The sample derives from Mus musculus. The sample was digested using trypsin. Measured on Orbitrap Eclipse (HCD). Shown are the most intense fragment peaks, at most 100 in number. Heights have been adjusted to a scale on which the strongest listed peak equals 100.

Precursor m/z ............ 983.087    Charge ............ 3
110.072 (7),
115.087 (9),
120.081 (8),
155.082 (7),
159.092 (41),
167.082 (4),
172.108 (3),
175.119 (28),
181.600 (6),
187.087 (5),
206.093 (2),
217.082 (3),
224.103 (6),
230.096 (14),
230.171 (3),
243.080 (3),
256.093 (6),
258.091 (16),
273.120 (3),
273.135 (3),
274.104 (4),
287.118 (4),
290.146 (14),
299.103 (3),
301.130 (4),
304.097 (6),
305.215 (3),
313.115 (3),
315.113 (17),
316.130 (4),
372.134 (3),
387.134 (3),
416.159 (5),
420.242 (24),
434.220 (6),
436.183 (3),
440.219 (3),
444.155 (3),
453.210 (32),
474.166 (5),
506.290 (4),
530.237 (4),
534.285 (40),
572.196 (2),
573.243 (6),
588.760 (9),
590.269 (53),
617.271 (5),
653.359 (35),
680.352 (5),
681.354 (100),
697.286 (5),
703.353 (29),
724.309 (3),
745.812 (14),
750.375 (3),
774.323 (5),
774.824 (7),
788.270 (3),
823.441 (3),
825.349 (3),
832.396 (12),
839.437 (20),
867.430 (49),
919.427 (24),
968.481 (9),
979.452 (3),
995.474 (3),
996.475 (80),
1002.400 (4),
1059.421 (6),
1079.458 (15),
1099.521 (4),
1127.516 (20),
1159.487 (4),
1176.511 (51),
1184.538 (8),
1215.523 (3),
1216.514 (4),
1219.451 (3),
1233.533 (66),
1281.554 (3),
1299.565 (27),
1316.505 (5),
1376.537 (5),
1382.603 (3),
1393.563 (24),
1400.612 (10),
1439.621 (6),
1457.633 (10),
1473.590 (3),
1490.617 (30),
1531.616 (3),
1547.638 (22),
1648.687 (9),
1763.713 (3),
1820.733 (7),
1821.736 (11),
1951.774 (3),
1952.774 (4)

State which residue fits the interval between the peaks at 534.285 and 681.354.
The gap amounts to 147.069; the matching residue is phenylalanine (F) at residue mass 147.068.

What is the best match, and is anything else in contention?
[TMTpro]-DNFWEMGDTGPC[Carbamidomethyl]GPC[Carbamidomethyl]SEIHYDR
Probability correct: 99%

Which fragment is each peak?
m/z 110.07: imm H
m/z 120.08: imm F
m/z 155.08: internal GP
m/z 159.09: imm W
m/z 175.12: y1
m/z 217.08: internal DT
m/z 230.10: internal PC[Carbamidomethyl]-28
m/z 256.09: internal GDT-18
m/z 258.09: internal PC[Carbamidomethyl]
m/z 273.12: y2-17
m/z 273.14: internal HY-28
m/z 274.10: internal GDT
m/z 290.15: y2
m/z 301.13: internal HY
m/z 304.10: internal MGD
m/z 305.22: whole tag
m/z 315.11: internal GPC[Carbamidomethyl]
m/z 316.13: internal WE
m/z 372.13: internal GPC[Carbamidomethyl]G
m/z 416.16: internal HYD
m/z 420.24: b1
m/z 436.18: y3-17
m/z 453.21: y3
m/z 474.17: internal PC[Carbamidomethyl]SE
m/z 506.29: a2
m/z 534.29: b2
m/z 572.20: internal PC[Carbamidomethyl]GPC[Carbamidomethyl]
m/z 573.24: y4-17
m/z 588.76: y9^2
m/z 590.27: y4
m/z 617.27: y10^2
m/z 653.36: a3
m/z 681.35: b3
m/z 697.29: y11^2
m/z 703.35: y5
m/z 724.31: internal PC[Carbamidomethyl]SEIH
m/z 745.81: y12^2
m/z 774.32: y13^2
m/z 774.82: y13^2+i
m/z 832.40: y6
m/z 839.44: a4
m/z 867.43: b4
m/z 919.43: y7
m/z 968.48: a5
m/z 979.45: b5-17
m/z 996.48: b5
m/z 1079.46: y8
m/z 1099.52: a6
m/z 1127.52: b6
m/z 1159.49: y9-17
m/z 1176.51: y9
m/z 1184.54: b7
m/z 1215.52: y10-18
m/z 1216.51: y10-17
m/z 1233.53: y10
m/z 1281.55: b8-18
m/z 1299.57: b8
m/z 1376.54: y11-17
m/z 1382.60: b9-18
m/z 1393.56: y11
m/z 1400.61: b9
m/z 1439.62: b10-18
m/z 1457.63: b10
m/z 1473.59: y12-17
m/z 1490.62: y12
m/z 1547.64: y13
m/z 1648.69: y14
m/z 1763.71: y15
m/z 1820.73: y16
m/z 1821.74: y16+i
m/z 1951.77: y17
m/z 1952.77: y17+i

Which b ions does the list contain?
b1, b2, b3, b4, b5, b6, b7, b8, b9 and b10.

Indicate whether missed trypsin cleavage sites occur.
No missed cleavages.

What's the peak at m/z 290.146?
The ion y2 gives the peak at m/z 290.146; it corresponds to the last 2 residues (DR), charge 1+.

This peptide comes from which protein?
Alanine--tRNA ligase, cytoplasmic (Aars1, Q8BGQ7), residues 173 to 194.